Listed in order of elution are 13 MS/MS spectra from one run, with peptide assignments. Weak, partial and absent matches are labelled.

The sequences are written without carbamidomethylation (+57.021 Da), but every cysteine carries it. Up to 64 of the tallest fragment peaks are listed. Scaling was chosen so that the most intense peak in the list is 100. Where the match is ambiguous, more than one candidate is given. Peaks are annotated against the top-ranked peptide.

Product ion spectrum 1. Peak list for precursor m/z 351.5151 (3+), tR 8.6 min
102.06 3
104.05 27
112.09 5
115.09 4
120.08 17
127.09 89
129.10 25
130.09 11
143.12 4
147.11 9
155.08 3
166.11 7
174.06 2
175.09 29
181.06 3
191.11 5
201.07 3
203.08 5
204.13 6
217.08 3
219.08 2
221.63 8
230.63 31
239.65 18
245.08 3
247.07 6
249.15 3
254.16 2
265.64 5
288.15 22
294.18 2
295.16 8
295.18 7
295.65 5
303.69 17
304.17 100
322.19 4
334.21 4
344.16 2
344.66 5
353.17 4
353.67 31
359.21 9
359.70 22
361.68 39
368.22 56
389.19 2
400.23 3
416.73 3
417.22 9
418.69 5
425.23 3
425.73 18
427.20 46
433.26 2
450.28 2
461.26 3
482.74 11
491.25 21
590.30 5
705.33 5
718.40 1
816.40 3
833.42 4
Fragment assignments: 147.11 -> y1+, 294.18 -> y2+, 450.28 -> y3+, 303.69 -> y4++, 368.22 -> y5++, 425.73 -> y6++, 491.25 -> y7++, 203.08 -> b2+, 129.10 -> y1-H2O+, 130.09 -> y1-NH3+, 433.26 -> y3-NH3+, 295.18 -> y4-NH3++, 718.40 -> y5-NH3+, 359.21 -> y5-H2O++, 359.70 -> y5-NH3++, 833.42 -> y6-NH3+, 416.73 -> y6-H2O++, 417.22 -> y6-NH3++, 482.74 -> y7-NH3++, 175.09 -> a2+, 102.06 -> Imm-E, 104.05 -> Imm-M, 112.09 -> Imm-R-NH3, 120.08 -> Imm-F
Best match: AMDERRFK, probability 99%
Taxon: Mus musculus
Residues the ladder does not order: none

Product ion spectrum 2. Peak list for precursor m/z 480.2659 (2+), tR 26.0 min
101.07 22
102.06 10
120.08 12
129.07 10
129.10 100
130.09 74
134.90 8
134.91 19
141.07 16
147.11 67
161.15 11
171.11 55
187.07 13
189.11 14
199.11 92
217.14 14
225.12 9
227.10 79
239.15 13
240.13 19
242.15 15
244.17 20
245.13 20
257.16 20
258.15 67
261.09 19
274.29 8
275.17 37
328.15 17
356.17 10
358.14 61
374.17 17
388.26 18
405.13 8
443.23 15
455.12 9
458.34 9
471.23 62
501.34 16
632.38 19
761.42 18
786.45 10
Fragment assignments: 147.11 -> y1+, 275.17 -> y2+, 388.26 -> y3+, 501.34 -> y4+, 632.38 -> y5+, 761.42 -> y6+, 199.11 -> b2+, 328.15 -> b3+, 129.10 -> y1-H2O+, 130.09 -> y1-NH3+, 257.16 -> y2-H2O+, 258.15 -> y2-NH3+, 171.11 -> a2+, 217.14 -> internal-MI-CO, 227.10 -> internal-PE, 242.15 -> internal-IQ, 245.13 -> internal-MI, 261.09 -> internal-EM, 356.17 -> internal-EMI-H2O, 358.14 -> internal-PEM, 374.17 -> internal-EMI, 471.23 -> internal-PEMI, 101.07 -> Imm-Q, 102.06 -> Imm-E
Best match: TPEMIIQK, probability 90%
Residues the ladder does not order: T1-P2

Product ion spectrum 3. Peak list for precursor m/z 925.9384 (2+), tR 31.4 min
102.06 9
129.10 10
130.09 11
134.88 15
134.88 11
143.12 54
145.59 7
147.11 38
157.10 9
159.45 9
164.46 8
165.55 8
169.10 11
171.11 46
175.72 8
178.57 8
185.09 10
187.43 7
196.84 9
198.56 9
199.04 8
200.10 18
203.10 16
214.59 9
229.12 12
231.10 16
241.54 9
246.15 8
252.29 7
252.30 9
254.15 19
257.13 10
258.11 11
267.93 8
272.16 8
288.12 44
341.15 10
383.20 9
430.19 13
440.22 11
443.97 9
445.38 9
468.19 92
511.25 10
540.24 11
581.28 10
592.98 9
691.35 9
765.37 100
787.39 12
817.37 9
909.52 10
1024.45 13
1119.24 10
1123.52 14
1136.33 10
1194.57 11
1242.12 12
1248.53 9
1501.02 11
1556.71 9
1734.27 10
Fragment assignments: none made
Best match: none found

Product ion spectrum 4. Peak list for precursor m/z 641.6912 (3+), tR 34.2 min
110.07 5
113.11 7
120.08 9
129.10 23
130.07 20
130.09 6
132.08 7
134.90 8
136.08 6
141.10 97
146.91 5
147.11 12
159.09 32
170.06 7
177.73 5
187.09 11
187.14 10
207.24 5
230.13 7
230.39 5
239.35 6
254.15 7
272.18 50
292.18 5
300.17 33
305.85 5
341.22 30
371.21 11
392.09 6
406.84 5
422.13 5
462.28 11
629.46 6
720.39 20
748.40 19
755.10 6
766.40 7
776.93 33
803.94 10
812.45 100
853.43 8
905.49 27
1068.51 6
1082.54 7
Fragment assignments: 147.11 -> y1+, 341.22 -> y3+, 462.28 -> y8++, 720.39 -> y14++, 776.93 -> y15++, 812.45 -> y16++, 905.49 -> y17++, 300.17 -> b2+, 371.21 -> b3+, 129.10 -> y1-H2O+, 130.09 -> y1-NH3+, 803.94 -> y16-NH3++, 272.18 -> a2+, 159.09 -> Imm-W
Best match: IWALGGVTSDRQRAAPPK, probability 90%
Taxon: Mus musculus
Residues the ladder does not order: G5-D10, R11-A15

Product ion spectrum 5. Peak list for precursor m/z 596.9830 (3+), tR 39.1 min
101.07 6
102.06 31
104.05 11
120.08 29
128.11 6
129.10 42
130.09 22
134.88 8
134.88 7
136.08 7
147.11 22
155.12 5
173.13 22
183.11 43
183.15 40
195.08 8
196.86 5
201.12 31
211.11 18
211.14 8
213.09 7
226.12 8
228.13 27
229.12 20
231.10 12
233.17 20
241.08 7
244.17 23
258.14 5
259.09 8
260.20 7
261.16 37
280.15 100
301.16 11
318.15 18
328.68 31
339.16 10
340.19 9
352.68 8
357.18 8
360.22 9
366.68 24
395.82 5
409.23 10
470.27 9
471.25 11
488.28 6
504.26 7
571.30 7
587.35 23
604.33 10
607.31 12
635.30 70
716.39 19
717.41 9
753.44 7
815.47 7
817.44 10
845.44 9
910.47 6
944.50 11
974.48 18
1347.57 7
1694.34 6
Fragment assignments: 147.11 -> y1+, 261.16 -> y2+, 360.22 -> y3+, 488.28 -> y4+, 587.35 -> y5+, 716.39 -> y6+, 815.47 -> y7+, 944.50 -> y8+, 201.12 -> b2+, 504.26 -> b4+, 635.30 -> b5+, 318.15 -> b5++, 366.68 -> b6++, 845.44 -> b7+, 974.48 -> b8+, 129.10 -> y1-H2O+, 130.09 -> y1-NH3+, 470.27 -> y4-H2O+, 471.25 -> y4-NH3+, 183.11 -> b2-H2O+, 571.30 -> b5-CH4SO+, 173.13 -> a2+, 607.31 -> a5+, 817.44 -> a7+, 339.16 -> internal-EVQ-H2O, 340.19 -> internal-PIE, 357.18 -> internal-EVQ, 101.07 -> Imm-Q, 102.06 -> Imm-E, 104.05 -> Imm-M
Best match: TVRM[Oxidation]MPIEVEVQVNK, probability 90%; alternatively TVRMM[Oxidation]PIEVEVQVNK, probability 10%
The doubt is over which residue is modified.
Residues the ladder does not order: T1-V2, R3-M4

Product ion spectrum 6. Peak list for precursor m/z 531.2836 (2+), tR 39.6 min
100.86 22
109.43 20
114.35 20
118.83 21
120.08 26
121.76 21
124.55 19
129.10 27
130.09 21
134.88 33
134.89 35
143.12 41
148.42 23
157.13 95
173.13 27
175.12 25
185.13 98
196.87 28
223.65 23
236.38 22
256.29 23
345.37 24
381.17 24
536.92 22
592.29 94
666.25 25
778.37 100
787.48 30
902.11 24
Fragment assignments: 175.12 -> y1+, 592.29 -> y5+, 778.37 -> y6+, 185.13 -> b2+, 381.17 -> y6-NH3++, 157.13 -> a2+
Best match: AIVWGMQTR, probability 75%; alternatively none of these, probability 25%

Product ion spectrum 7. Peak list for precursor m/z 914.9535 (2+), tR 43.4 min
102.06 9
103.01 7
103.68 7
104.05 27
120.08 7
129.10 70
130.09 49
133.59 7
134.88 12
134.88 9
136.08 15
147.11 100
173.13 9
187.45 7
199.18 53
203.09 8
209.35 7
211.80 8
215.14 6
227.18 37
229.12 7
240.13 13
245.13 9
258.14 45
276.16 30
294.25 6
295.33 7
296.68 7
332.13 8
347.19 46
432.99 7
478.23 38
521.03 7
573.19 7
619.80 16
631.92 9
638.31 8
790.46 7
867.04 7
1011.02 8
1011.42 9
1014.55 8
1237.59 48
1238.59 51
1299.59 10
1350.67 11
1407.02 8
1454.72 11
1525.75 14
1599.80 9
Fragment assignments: none made
Best match: unassigned

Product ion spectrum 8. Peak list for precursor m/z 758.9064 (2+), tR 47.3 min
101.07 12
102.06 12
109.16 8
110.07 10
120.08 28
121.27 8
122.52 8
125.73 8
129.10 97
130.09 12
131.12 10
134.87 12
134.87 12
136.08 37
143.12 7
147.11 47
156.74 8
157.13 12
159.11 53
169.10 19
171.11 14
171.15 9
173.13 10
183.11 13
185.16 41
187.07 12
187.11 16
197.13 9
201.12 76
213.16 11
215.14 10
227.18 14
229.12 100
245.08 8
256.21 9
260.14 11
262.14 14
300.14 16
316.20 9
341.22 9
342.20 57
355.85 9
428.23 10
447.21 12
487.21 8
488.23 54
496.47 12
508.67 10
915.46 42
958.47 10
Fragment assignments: 147.11 -> y1+, 262.14 -> y2+, 488.23 -> y4+, 915.46 -> y8+, 229.12 -> b2+, 342.20 -> b3+, 129.10 -> y1-H2O+, 130.09 -> y1-NH3+, 102.06 -> a1+, 201.12 -> a2+, 169.10 -> internal-PA, 185.16 -> internal-VL-CO, 213.16 -> internal-VL, 227.18 -> internal-LL, 245.08 -> internal-ED, 260.14 -> internal-MK, 300.14 -> internal-PAM, 428.23 -> internal-PAMK, 447.21 -> internal-FPAM, 120.08 -> Imm-F
Best match: EVLLFPAMKPEDK, probability 70%; alternatively none of these, probability 30%

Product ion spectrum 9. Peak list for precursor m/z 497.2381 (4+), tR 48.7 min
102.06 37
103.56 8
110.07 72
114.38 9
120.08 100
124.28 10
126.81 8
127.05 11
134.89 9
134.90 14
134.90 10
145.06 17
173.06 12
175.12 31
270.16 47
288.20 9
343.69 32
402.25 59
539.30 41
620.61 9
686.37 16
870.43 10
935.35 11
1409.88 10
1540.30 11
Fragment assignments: 175.12 -> y1+, 288.20 -> y2+, 402.25 -> y3+, 539.30 -> y4+, 270.16 -> y4++, 686.37 -> y5+, 343.69 -> y5++, 173.06 -> b2+, 145.06 -> a2+, 102.06 -> Imm-E, 110.07 -> Imm-H, 120.08 -> Imm-F
Best match: DGEEQRLIEDDFHNLR, probability 90%
Taxon: Mus musculus
Residues the ladder does not order: D1-G2, E3-D11

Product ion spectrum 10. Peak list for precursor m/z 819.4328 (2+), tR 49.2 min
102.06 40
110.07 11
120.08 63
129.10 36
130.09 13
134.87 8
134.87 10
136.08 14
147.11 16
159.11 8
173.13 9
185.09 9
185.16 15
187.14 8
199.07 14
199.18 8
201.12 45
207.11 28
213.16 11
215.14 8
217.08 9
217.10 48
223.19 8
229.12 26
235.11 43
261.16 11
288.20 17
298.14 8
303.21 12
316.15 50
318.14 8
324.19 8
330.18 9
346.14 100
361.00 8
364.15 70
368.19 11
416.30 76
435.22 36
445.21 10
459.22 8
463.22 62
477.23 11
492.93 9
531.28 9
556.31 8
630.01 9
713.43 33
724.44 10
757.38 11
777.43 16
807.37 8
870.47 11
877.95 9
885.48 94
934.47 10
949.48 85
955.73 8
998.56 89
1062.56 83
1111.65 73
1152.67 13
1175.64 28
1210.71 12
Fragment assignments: 147.11 -> y1+, 303.21 -> y2+, 416.30 -> y3+, 777.43 -> y6+, 949.48 -> y8+, 1062.56 -> y9+, 1175.64 -> y10+, 235.11 -> b2+, 364.15 -> b3+, 463.22 -> b4+, 129.10 -> y1-H2O+, 130.09 -> y1-NH3+, 713.43 -> y6-CH4SO+, 885.48 -> y8-CH4SO+, 998.56 -> y9-CH4SO+, 1111.65 -> y10-CH4SO+, 1210.71 -> y11-CH4SO+, 217.10 -> b2-H2O+, 346.14 -> b3-H2O+, 445.21 -> b4-H2O+, 207.11 -> a2+, 435.22 -> a4+, 185.16 -> internal-VI-CO, 199.07 -> internal-SE-H2O, 201.12 -> internal-EV-CO, 213.16 -> internal-VI, 217.08 -> internal-SE, 229.12 -> internal-EV, 298.14 -> internal-SEV-H2O, 316.15 -> internal-SEV, 102.06 -> Imm-E, 120.08 -> Imm-F
Best match: FSEVILGDVM[Oxidation]DIRK, probability 99%
Taxon: Mus musculus
Residues the ladder does not order: F1-S2, G7-D8, V9-D11

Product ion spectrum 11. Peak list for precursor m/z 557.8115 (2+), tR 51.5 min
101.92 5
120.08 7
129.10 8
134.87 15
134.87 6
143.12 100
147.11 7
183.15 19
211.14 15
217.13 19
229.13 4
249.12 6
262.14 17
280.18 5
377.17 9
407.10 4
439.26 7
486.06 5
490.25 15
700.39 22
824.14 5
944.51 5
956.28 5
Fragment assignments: none made
Best match: no peptide assigned

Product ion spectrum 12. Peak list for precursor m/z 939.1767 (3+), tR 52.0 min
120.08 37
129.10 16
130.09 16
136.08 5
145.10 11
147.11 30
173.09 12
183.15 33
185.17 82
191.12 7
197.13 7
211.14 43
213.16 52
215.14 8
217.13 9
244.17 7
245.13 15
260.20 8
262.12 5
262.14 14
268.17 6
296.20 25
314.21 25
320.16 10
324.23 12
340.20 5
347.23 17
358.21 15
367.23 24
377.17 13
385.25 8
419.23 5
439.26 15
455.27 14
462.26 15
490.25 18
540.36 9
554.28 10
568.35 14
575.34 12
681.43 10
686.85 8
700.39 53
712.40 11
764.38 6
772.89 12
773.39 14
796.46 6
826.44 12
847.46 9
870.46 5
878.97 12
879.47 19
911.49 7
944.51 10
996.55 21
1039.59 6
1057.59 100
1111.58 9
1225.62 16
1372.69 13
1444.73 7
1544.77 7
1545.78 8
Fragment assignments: none made
Best match: no confident match

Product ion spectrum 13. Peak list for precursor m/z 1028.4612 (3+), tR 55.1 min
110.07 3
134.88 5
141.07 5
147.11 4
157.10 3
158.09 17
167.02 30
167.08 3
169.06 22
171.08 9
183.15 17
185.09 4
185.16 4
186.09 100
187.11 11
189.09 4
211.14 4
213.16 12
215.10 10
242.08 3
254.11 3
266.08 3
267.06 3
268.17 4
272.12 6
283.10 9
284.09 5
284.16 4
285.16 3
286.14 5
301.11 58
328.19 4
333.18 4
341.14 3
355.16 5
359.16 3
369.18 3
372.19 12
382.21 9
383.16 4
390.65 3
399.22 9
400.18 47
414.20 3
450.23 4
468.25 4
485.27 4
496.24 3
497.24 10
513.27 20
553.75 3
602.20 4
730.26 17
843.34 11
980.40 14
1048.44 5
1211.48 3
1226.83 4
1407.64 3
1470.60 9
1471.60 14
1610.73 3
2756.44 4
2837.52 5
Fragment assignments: none made
Best match: none found

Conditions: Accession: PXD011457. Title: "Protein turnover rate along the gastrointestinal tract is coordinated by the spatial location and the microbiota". The specimen is from Mus musculus. Recorded for this sample: treatment: germ-free. Digestion enzyme: trypsin. The method of fragmentation was HCD.